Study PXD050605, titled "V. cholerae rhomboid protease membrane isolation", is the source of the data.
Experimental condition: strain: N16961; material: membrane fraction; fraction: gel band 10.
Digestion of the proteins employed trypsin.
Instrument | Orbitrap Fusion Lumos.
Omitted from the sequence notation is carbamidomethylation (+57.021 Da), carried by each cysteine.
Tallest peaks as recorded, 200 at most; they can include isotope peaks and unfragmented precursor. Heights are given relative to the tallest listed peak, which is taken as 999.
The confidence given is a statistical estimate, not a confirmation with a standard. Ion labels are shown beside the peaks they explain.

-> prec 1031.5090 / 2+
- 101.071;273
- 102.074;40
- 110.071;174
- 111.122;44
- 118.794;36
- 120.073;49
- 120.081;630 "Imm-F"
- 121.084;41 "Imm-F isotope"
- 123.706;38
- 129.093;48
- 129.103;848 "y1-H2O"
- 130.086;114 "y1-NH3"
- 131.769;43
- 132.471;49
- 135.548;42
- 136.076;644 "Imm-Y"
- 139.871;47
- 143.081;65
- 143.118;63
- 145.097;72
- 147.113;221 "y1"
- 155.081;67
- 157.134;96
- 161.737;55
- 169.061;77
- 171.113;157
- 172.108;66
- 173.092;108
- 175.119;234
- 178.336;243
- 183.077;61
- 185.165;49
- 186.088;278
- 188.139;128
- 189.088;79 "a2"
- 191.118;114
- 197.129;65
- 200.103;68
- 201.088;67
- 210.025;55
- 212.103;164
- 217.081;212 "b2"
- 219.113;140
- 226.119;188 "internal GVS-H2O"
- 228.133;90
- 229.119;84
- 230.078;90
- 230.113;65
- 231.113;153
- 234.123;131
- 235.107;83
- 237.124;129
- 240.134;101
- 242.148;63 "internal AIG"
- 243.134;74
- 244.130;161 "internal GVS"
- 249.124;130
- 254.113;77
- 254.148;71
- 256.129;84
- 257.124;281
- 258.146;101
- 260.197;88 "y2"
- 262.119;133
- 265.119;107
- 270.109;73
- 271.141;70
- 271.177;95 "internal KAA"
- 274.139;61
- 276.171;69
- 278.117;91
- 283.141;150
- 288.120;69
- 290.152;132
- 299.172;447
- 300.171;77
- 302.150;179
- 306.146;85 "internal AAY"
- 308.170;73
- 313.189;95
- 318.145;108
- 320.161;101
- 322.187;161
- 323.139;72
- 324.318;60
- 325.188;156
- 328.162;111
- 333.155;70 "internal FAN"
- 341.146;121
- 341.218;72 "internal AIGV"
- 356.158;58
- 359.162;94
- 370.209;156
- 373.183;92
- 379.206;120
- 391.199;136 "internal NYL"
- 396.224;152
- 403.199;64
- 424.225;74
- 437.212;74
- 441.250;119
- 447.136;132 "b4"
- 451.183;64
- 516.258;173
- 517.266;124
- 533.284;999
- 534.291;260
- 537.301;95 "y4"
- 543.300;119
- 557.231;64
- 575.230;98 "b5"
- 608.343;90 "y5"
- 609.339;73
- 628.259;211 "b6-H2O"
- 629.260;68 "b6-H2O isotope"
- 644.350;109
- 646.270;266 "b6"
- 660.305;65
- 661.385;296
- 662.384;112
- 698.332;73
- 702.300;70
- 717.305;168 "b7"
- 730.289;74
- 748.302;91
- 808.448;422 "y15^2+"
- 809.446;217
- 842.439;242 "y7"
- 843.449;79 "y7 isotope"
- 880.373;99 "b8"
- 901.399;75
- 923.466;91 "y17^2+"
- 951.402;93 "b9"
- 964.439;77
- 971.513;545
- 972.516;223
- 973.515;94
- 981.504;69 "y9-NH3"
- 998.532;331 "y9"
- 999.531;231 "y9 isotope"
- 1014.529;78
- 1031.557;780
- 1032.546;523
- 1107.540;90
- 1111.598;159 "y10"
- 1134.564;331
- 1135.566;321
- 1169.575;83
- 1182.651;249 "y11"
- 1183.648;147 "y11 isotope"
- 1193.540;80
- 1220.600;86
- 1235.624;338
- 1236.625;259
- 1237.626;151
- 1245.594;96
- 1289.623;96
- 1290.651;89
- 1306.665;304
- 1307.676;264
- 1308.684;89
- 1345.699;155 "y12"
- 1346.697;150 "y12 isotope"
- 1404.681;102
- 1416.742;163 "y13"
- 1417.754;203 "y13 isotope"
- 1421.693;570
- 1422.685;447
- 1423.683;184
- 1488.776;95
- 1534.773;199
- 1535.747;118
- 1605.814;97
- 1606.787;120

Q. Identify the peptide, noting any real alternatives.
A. SEDDKAAYAIGVSFANYLK
Chance of being right: 0.99

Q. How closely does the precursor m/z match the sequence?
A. Calculation gives m/z 1031.5100, hence an error of -1.0 ppm.

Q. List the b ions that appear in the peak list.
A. b2, b4, b5, b6, b7, b8 and b9.